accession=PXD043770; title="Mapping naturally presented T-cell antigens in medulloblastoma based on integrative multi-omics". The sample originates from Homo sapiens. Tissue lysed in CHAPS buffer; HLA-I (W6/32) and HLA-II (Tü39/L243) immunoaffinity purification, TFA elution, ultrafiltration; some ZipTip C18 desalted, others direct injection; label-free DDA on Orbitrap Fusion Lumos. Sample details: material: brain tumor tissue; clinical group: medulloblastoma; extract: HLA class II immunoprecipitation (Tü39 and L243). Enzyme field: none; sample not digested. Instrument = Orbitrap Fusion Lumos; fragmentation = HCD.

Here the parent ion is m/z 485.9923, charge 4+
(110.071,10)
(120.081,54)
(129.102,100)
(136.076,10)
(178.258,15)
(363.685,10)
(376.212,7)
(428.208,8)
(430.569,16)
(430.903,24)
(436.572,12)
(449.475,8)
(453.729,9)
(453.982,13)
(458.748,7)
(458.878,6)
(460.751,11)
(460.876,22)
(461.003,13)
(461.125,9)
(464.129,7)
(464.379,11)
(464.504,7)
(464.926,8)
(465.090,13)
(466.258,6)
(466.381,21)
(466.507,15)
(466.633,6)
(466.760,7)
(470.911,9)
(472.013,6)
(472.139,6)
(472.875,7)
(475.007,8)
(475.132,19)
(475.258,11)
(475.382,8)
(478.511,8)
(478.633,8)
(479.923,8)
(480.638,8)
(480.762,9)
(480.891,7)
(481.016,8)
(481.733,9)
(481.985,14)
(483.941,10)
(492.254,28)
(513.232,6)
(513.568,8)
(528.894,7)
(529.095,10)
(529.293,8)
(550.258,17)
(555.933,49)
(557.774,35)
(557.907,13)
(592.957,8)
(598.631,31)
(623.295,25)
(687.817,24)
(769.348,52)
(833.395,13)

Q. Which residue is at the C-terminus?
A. Residue: glutamate (E).

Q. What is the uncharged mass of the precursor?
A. A neutral mass of 1939.940 Da follows from (m/z − 1.00728) × 4.

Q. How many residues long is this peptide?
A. A total of 14 residues.

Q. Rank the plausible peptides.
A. FKKYEMMKEHERRE, 99%

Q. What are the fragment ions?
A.
* 110.071 = imm(H)
* 120.081 = imm(F)
* 136.076 = imm(Y)
* 363.685 = y5++
* 428.208 = y6++
* 458.878 = y10+++
* 481.733 = precursor-NH3++++
* 481.985 = precursor-NH3++++ M+1
* 492.254 = y7++
* 513.232 = y11+++
* 513.568 = y11+++ M+1
* 555.933 = y12+++
* 557.774 = y8++
* 598.631 = b13+++
* 623.295 = y9++
* 687.817 = y10++
* 769.348 = y11++
* 833.395 = y12++

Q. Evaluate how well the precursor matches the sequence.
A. Computed m/z 485.9922, giving +0.2 ppm error.